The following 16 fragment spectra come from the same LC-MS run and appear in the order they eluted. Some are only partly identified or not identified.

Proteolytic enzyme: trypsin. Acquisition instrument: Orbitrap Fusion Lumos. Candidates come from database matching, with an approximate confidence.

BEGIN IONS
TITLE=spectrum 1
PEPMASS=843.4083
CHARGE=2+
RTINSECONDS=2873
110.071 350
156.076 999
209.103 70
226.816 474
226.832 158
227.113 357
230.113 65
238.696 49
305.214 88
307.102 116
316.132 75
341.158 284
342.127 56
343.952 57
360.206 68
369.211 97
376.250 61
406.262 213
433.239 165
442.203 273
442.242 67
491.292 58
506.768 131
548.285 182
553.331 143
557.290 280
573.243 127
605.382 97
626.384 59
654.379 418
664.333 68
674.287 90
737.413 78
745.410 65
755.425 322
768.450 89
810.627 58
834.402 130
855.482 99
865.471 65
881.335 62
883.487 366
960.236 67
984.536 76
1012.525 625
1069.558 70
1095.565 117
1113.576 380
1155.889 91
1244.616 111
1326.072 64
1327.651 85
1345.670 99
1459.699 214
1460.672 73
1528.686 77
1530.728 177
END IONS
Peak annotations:
| m/z | ion |
|---|---|
| 110.071 | imm H |
| 156.076 | y1 |
| 209.103 | y2-H2O |
| 227.113 | y2 |
| 230.113 | TQ internal |
| 305.214 | tag ion |
| 341.158 | y3 |
| 406.262 | b1 |
| 442.203 | y4 |
| 553.331 | b2 |
| 573.243 | y5 |
| 626.384 | a3 |
| 654.379 | b3 |
| 674.287 | y6 |
| 737.413 | b4-H2O |
| 755.425 | b4 |
| 834.402 | parent-H2O++ |
| 865.471 | b5-H2O |
| 883.487 | b5 |
| 984.536 | a6 |
| 1012.525 | b6 |
| 1095.565 | b7-H2O |
| 1113.576 | b7 |
| 1244.616 | b8 |
| 1327.651 | b9-H2O |
| 1345.670 | b9 |
| 1459.699 | b10 |
| 1530.728 | b11 |
Plausible peptides:
#1 (+304.21)-TFTTQETMTNAH (confidence 0.99)
Monoisotopic mass: 1684.8051 Da

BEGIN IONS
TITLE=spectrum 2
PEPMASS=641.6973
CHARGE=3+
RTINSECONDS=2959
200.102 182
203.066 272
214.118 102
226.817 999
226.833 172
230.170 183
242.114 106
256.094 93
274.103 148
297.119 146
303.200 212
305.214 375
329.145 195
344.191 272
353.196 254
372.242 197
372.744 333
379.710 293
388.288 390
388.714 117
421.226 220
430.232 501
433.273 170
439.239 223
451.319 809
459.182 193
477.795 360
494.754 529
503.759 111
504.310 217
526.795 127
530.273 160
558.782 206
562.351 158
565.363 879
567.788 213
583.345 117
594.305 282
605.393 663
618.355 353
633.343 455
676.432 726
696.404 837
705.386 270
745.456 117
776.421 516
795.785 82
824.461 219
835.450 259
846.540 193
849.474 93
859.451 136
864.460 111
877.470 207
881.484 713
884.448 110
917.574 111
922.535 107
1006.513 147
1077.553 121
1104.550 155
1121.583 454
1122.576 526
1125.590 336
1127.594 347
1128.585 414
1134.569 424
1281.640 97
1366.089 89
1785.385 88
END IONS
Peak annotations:
| m/z | ion |
|---|---|
| 303.200 | y3++ |
| 305.214 | tag ion |
| 433.273 | b1 |
| 451.319 | y1 |
| 504.310 | b2 |
| 605.393 | y3 |
| 618.355 | b3 |
| 676.432 | y4 |
| 705.386 | b4 |
| 776.421 | b5 |
| 846.540 | y6 |
| 849.474 | a6 |
| 859.451 | b6-H2O |
| 877.470 | b6 |
| 917.574 | y7 |
| 1006.513 | b7 |
| 1077.553 | b8 |
| 1134.569 | b9 |
Plausible peptides:
#1 (+304.21)-QANSATEAGLAAT(-18.01)K(+304.21) (confidence 0.90)
Monoisotopic mass: 1922.0718 Da
From protein: Uncharacterized protein (Bd2697, Q6MJS2)
Residues: 171-184

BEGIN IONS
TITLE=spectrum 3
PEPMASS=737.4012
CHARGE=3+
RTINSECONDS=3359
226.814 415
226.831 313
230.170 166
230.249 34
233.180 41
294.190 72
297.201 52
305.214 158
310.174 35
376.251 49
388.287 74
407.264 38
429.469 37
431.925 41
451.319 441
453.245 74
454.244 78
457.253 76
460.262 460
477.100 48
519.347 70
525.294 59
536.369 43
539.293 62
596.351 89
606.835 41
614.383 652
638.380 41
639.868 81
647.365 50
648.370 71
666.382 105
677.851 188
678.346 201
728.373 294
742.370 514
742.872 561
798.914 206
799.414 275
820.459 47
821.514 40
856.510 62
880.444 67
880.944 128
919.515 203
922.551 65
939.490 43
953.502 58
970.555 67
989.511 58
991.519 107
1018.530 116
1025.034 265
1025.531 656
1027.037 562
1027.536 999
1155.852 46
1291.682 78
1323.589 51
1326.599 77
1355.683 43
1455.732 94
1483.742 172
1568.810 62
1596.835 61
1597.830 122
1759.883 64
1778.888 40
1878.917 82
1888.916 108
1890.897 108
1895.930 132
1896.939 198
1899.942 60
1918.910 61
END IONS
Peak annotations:
| m/z | ion |
|---|---|
| 305.214 | tag ion |
| 451.319 | y1 |
| 460.262 | b5++ |
| 519.347 | b2 |
| 539.293 | b7++ |
| 614.383 | y2 |
| 677.851 | b9++ |
| 742.370 | b10++ |
| 742.872 | b10++ 13C |
| 798.914 | b11++ |
| 799.414 | b11++ 13C |
| 856.510 | y4 |
| 880.444 | b12++ |
| 880.944 | b12++ 13C |
| 919.515 | b5 |
| 970.555 | y5 |
| 1291.682 | y8 |
| 1455.732 | a10 |
| 1483.742 | b10 |
| 1596.835 | b11 |
| 1759.883 | b12 |
Plausible peptides:
#1 (+304.21)-TLREN(+0.98)GTYNEIYK(+304.21) (confidence 0.98)
Monoisotopic mass: 2209.1876 Da

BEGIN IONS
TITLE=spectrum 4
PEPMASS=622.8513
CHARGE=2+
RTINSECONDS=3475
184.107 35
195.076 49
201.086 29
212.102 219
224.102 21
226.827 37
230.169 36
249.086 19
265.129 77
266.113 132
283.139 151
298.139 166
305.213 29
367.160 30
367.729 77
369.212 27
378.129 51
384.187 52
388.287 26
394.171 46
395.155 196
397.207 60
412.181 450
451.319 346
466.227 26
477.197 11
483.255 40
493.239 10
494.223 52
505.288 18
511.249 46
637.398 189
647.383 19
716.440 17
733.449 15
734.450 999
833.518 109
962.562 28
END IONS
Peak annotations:
| m/z | ion |
|---|---|
| 184.107 | a2 |
| 195.076 | b2-NH3 |
| 201.086 | AE internal |
| 212.102 | b2 |
| 265.129 | b3-H2O |
| 266.113 | b3-NH3 |
| 283.139 | b3 |
| 298.139 | PAE internal |
| 305.213 | tag ion |
| 384.187 | a4 |
| 394.171 | b4-H2O |
| 395.155 | b4-NH3 |
| 397.207 | PAEV internal |
| 412.181 | b4 |
| 451.319 | y1 |
| 483.255 | a5 |
| 493.239 | b5-H2O |
| 494.223 | b5-NH3 |
| 511.249 | b5 |
| 637.398 | y2 |
| 716.440 | y3-H2O |
| 734.450 | y3 |
| 833.518 | y4 |
| 962.562 | y5 |
Plausible peptides:
#1 NPAEVPWK(+304.21) (confidence 0.99)
Monoisotopic mass: 1243.6886 Da
From protein: Glyceraldehyde-3-phosphate dehydrogenase (gapdh, Q6MP20)
Residues: 78-85

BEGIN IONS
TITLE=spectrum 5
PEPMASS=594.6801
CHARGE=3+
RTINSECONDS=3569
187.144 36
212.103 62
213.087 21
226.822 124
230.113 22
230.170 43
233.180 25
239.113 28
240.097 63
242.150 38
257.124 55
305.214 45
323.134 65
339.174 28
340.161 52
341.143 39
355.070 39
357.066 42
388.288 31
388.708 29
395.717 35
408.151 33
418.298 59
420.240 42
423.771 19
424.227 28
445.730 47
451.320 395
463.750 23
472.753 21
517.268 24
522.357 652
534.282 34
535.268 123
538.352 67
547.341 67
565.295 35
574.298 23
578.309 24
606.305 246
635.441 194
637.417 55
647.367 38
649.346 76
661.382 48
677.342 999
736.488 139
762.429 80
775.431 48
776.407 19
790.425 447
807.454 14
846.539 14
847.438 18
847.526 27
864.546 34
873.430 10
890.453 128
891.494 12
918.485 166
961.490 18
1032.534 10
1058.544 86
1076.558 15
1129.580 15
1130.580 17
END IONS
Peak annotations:
| m/z | ion |
|---|---|
| 212.103 | QT-H2O internal |
| 230.113 | QT internal |
| 242.150 | IQ internal |
| 257.124 | QQ internal |
| 305.214 | tag ion |
| 420.240 | b1 |
| 423.771 | y5-H2O++ |
| 451.320 | y1 |
| 522.357 | y2 |
| 535.268 | b2 |
| 578.309 | a3 |
| 606.305 | b3 |
| 635.441 | y3 |
| 649.346 | a4 |
| 677.342 | b4 |
| 736.488 | y4 |
| 762.429 | a5 |
| 790.425 | b5 |
| 846.539 | y5-H2O |
| 847.526 | y5-NH3 |
| 864.546 | y5 |
| 918.485 | b6 |
| 1129.580 | b8-H2O |
| 1130.580 | b8-H2O 13C |
Plausible peptides:
#1 (+304.21)-DDAAIQQTLAK(+304.21) (confidence 0.99)
Monoisotopic mass: 1781.0180 Da

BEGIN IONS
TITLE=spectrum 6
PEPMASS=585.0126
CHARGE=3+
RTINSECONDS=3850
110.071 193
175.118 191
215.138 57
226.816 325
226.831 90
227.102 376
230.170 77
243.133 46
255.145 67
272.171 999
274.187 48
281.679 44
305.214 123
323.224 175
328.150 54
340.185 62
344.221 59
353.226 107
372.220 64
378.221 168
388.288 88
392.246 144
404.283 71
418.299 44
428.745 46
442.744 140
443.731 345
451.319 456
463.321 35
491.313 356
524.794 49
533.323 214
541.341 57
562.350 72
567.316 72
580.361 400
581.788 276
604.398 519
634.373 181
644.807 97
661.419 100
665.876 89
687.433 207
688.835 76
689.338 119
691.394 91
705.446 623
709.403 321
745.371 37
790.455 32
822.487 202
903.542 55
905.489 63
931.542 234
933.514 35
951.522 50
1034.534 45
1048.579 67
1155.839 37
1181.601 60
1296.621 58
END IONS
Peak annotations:
| m/z | ion |
|---|---|
| 305.214 | tag ion |
| 328.150 | TPE internal |
| 340.185 | PEI internal |
| 392.246 | b1 |
| 451.319 | y1 |
| 463.321 | a2 |
| 491.313 | b2 |
| 524.794 | y6++ |
| 562.350 | y2-H2O |
| 580.361 | y2 |
| 604.398 | b3 |
| 687.433 | b4-H2O |
| 691.394 | y3-H2O |
| 705.446 | b4 |
| 709.403 | y3 |
| 822.487 | y4 |
| 903.542 | a6 |
| 931.542 | b6 |
| 933.514 | y5-H2O |
| 951.522 | y5 |
| 1048.579 | y6 |
Plausible peptides:
#1 (+304.21)-SVITPEIEQ(+0.98)K(+304.21) (confidence 0.99)
Monoisotopic mass: 1752.0166 Da

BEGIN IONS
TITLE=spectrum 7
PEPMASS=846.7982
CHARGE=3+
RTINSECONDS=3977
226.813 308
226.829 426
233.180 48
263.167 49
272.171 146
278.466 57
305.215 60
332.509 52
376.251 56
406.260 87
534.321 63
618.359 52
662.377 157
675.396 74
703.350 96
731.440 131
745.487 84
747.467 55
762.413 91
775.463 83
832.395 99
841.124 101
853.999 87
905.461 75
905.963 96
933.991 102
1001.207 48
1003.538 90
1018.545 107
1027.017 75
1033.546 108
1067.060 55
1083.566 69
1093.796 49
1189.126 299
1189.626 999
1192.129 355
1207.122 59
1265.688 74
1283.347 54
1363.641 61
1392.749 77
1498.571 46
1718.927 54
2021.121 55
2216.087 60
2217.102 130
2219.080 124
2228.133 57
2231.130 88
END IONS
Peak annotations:
| m/z | ion |
|---|---|
| 272.171 | y2 |
| 305.215 | tag ion |
| 406.260 | b1 |
| 534.321 | b2 |
| 662.377 | b3 |
| 703.350 | y5 |
| 747.467 | a4 |
| 775.463 | b4 |
| 832.395 | y6 |
| 841.124 | parent-NH3+++ |
| 853.999 | b9++ |
| 1033.546 | b6 |
| 1067.060 | y14++ |
| 1392.749 | y8 |
Plausible peptides:
#1 (+304.21)-TQQIEELQK(+304.21)EW(+15.99)TQPR (confidence 0.70)

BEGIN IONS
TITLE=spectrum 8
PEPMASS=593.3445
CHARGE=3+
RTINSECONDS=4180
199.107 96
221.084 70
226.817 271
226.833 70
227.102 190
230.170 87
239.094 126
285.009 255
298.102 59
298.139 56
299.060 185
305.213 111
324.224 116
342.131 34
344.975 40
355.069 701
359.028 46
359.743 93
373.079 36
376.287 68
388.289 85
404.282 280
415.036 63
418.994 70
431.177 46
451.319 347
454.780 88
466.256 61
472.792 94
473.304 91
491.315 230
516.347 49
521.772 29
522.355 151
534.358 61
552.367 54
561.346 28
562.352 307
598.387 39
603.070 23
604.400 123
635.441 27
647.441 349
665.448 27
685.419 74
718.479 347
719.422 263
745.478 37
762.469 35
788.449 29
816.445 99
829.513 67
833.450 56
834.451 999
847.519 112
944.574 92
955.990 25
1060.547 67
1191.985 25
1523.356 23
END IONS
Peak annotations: no ion series assigned
Plausible peptides: not identified

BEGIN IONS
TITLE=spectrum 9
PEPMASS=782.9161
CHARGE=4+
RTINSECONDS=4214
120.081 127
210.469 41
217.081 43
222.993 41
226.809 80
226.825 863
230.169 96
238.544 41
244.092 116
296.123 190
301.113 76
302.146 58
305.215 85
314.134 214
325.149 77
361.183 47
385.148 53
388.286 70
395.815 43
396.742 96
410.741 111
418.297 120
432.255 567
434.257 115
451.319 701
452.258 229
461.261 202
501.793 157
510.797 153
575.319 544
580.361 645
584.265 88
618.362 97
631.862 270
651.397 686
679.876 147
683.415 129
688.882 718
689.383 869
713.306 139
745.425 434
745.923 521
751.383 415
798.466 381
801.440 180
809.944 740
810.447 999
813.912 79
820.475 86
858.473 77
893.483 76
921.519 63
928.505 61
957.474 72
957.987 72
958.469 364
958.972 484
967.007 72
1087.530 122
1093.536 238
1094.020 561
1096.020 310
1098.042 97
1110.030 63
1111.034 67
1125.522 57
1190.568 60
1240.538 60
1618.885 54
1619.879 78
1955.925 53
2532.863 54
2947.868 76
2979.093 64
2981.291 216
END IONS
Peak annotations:
| m/z | ion |
|---|---|
| 120.081 | imm F |
| 296.123 | EPS-H2O internal |
| 305.215 | tag ion |
| 314.134 | EPS internal |
| 410.741 | b5++ |
| 418.297 | b1 |
| 451.319 | y1 |
| 452.258 | b6-H2O++ |
| 461.261 | b6++ |
| 501.793 | b7-H2O++ |
| 510.797 | b7++ |
| 575.319 | b8++ |
| 580.361 | y2 |
| 584.265 | PSQVGN(+0.98) internal |
| 631.862 | b9++ |
| 651.397 | y3 |
| 679.876 | b10-H2O++ |
| 683.415 | b4 |
| 688.882 | b10++ |
| 689.383 | b10++ 13C |
| 745.425 | b11++ |
| 745.923 | b11++ 13C |
| 798.466 | y4 |
| 809.944 | b12++ |
| 810.447 | b12++ 13C |
| 820.475 | b5 |
| 858.473 | b13++ |
| 921.519 | b6 |
| 1618.885 | b12 |
| 1619.879 | b12 13C |
Plausible peptides:
#1 (+304.21)-LHGAHTVELNLEPSQVGN(+0.98)EFAEK(+304.21) (confidence 0.60)
#2 (+304.21)-LHGAHTVELNLEPSQ(+0.98)VGNEFAEK(+304.21) (confidence 0.30)

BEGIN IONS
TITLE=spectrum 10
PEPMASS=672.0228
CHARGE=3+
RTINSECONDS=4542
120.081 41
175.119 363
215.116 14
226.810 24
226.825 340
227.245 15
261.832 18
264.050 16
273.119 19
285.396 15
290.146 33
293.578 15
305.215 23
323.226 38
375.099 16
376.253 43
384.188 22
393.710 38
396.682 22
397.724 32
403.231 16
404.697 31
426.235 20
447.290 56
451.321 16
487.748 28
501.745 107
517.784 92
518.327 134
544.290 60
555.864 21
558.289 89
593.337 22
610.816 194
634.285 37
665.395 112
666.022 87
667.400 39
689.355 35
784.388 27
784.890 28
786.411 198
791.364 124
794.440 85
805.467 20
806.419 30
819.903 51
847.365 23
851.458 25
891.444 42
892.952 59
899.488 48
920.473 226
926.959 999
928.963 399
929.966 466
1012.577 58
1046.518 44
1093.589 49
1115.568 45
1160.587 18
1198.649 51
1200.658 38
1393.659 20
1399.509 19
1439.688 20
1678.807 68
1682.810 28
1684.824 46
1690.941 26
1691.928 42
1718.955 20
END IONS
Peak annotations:
| m/z | ion |
|---|---|
| 120.081 | imm F |
| 175.119 | y1 |
| 273.119 | y2-NH3 |
| 290.146 | y2 |
| 305.215 | tag ion |
| 376.253 | b1 |
| 384.188 | PASQ internal |
| 393.710 | y7++ |
| 403.231 | y3 |
| 447.290 | b2 |
| 518.327 | b3 |
| 610.816 | y11++ |
| 665.395 | b4 |
| 666.022 | parent-H2O+++ |
| 689.355 | y6 |
| 784.388 | y14++ |
| 784.890 | y14++ 13C |
| 786.411 | y7 |
| 794.440 | b5 |
| 819.903 | y15++ |
| 851.458 | b6 |
| 899.488 | y8 |
| 1012.577 | y9 |
| 1115.568 | b8 |
Plausible peptides:
#1 (+304.21)-AAAFEGELIPASQIDR with a sodium ion in place of a proton (+21.982 Da); the site is not settled (confidence 0.90)

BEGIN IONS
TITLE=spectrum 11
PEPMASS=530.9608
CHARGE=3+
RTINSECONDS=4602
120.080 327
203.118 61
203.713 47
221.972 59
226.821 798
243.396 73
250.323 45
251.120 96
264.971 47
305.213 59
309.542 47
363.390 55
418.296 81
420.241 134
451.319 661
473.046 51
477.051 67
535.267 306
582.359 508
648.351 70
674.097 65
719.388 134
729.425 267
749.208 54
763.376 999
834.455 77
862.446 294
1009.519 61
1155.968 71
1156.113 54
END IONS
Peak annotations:
| m/z | ion |
|---|---|
| 120.080 | imm F |
| 305.213 | tag ion |
| 420.241 | b1 |
| 451.319 | y1 |
| 535.267 | b2 |
| 582.359 | y2 |
| 648.351 | b3 |
| 729.425 | y3 |
| 763.376 | b4 |
| 834.455 | a5 |
| 862.446 | b5 |
| 1009.519 | b6 |
Plausible peptides:
#1 (+304.21)-N(+0.98)DIDVFMK(+304.21) (confidence 0.99)
Monoisotopic mass: 1589.8620 Da
From protein: Thiol:disulfide interchange protein tlpA (resA, Q6MJ38)
Residues: 120-127

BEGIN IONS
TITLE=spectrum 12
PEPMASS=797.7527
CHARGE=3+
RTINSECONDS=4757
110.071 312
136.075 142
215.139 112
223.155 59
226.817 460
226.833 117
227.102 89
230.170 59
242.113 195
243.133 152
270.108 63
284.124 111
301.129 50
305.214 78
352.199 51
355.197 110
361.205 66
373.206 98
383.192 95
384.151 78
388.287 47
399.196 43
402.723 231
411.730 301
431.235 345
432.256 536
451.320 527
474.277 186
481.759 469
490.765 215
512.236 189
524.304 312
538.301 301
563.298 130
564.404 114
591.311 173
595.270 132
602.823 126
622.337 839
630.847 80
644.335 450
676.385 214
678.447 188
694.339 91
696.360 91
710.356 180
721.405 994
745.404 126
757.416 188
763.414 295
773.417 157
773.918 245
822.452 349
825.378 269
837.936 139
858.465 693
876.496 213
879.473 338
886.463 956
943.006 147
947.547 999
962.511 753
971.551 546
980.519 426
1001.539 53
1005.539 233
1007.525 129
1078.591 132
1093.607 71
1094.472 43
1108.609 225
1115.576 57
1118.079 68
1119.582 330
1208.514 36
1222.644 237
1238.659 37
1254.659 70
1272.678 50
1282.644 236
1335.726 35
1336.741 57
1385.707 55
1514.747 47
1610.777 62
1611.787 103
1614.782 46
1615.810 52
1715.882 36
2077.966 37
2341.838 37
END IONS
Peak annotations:
| m/z | ion |
|---|---|
| 110.071 | imm H |
| 136.075 | imm Y |
| 270.108 | PDG internal |
| 305.214 | tag ion |
| 352.199 | HLT internal |
| 383.192 | LPDG internal |
| 432.256 | y4 |
| 563.298 | b2 |
| 644.335 | y6 |
| 676.385 | b3 |
| 710.356 | b9++ |
| 745.404 | b4-H2O |
| 757.416 | y7 |
| 763.414 | b4 |
| 858.465 | y8 |
| 876.496 | b5 |
| 971.551 | y9 |
| 1005.539 | b6 |
| 1108.609 | y10 |
| 1119.582 | b7 |
| 1282.644 | b8 |
| 1385.707 | y12 |
| 1514.747 | y13 |
| 1615.810 | b11-H2O |
Plausible peptides:
#1 (+304.21)-EEISLENYHLTLPDGSLR with an M+1 precursor (confidence 0.99)
Monoisotopic mass: 2389.2450 Da
From protein: Uncharacterized protein (Bd2746, Q6MJM7)
Residues: 117-134

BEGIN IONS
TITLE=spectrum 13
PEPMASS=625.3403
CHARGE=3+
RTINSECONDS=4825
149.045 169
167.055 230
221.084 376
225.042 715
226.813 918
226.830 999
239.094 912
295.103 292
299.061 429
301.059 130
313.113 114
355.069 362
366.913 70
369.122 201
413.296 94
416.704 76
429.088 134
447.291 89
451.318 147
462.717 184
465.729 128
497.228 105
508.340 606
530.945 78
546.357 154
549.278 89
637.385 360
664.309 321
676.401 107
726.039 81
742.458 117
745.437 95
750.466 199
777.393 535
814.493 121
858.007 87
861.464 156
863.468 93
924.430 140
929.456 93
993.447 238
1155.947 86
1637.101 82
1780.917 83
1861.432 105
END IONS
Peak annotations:
| m/z | ion |
|---|---|
| 451.318 | y1 |
| 508.340 | y2 |
| 549.278 | b2 |
| 637.385 | y3 |
| 664.309 | b3 |
| 750.466 | y4 |
| 777.393 | b4 |
| 924.430 | b5 |
| 993.447 | b6-H2O |
Plausible peptides:
#1 (+304.21)-EDDLM(+15.99)SILEGK(+304.21) (confidence 0.99)
Monoisotopic mass: 1873.0000 Da
From protein: Uncharacterized protein (Bd2369, Q6MKL9)
Residues: 23-33

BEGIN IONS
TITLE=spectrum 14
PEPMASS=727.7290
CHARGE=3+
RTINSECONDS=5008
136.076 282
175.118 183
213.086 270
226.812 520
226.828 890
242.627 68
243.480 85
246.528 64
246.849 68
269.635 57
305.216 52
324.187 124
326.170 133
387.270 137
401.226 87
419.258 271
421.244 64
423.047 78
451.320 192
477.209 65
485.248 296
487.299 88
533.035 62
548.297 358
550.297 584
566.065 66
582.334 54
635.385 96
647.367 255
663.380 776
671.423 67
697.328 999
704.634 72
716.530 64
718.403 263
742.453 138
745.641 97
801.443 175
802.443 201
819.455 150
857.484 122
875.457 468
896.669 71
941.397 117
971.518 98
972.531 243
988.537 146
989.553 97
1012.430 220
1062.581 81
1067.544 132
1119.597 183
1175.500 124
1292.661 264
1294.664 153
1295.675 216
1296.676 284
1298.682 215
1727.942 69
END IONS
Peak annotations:
| m/z | ion |
|---|---|
| 175.118 | y1 |
| 305.216 | tag ion |
| 487.299 | y4 |
| 548.297 | b2 |
| 647.367 | b3 |
| 671.423 | y6 |
| 718.403 | b4 |
| 742.453 | y7 |
| 801.443 | b5-H2O |
| 802.443 | b5-H2O 13C |
| 819.455 | b5 |
| 857.484 | y8 |
| 971.518 | y9 |
Plausible peptides:
#1 (+304.21)-DQVATLEFNDAALQALR with an M+2 precursor (confidence 0.99)
Monoisotopic mass: 2178.1605 Da

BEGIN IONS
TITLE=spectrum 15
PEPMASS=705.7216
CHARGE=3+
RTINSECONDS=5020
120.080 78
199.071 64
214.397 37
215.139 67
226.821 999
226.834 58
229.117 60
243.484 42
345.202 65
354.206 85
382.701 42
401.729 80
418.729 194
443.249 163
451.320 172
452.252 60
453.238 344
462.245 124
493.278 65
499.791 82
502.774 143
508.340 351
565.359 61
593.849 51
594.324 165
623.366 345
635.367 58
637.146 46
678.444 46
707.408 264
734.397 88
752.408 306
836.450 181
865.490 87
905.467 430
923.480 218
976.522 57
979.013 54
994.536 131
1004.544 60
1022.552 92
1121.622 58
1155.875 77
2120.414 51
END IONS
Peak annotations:
| m/z | ion |
|---|---|
| 215.139 | TL internal |
| 229.117 | VE internal |
| 451.320 | y1 |
| 493.278 | b2 |
| 508.340 | y2 |
| 594.324 | b3 |
| 623.366 | y3 |
| 707.408 | b4 |
| 734.397 | y4-H2O |
| 752.408 | y4 |
| 836.450 | b5 |
| 865.490 | y5 |
| 905.467 | b6-H2O |
| 923.480 | b6 |
| 976.522 | y6-H2O |
| 994.536 | y6 |
| 1004.544 | b7-H2O |
| 1022.552 | b7 |
| 1121.622 | b8 |
Plausible peptides:
#1 (+304.21)-GMTLESVVELEN(+0.98)GK(+304.21) (confidence 0.99)
Monoisotopic mass: 2114.1426 Da

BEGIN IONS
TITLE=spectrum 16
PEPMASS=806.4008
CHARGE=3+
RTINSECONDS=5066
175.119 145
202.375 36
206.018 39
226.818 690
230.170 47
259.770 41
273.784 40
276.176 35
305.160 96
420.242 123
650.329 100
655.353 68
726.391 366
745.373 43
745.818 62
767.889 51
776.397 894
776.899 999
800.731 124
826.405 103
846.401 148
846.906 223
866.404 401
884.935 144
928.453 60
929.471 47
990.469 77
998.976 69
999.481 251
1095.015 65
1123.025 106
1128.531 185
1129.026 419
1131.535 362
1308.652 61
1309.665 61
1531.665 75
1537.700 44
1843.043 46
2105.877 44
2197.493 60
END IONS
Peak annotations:
| m/z | ion |
|---|---|
| 175.119 | y1 |
| 305.160 | y2-NH3 |
| 420.242 | b1 |
| 650.329 | b3 |
| 655.353 | y5 |
| 726.391 | y6 |
| 745.373 | b11++ |
| 767.889 | y14-NH3++ |
| 776.397 | y14++ |
| 776.899 | y14++ 13C |
| 800.731 | parent-NH3+++ |
| 846.401 | b13++ |
| 846.906 | b13++ 13C |
| 866.404 | b5 |
| 928.453 | y8 |
| 990.469 | b16-NH3++ |
| 998.976 | b16++ |
| 999.481 | y18++ |
| 1308.652 | y12 |
| 1309.665 | y12 13C |
Plausible peptides:
#1 (+304.21)-DTETDSRLD(-18.01)GLSDAFSVFR (confidence 0.75)
#2 (+304.21)-DTETDS(-18.01)RLDGLSDAFSVFR (confidence 0.10)
The doubt is over which residue is modified.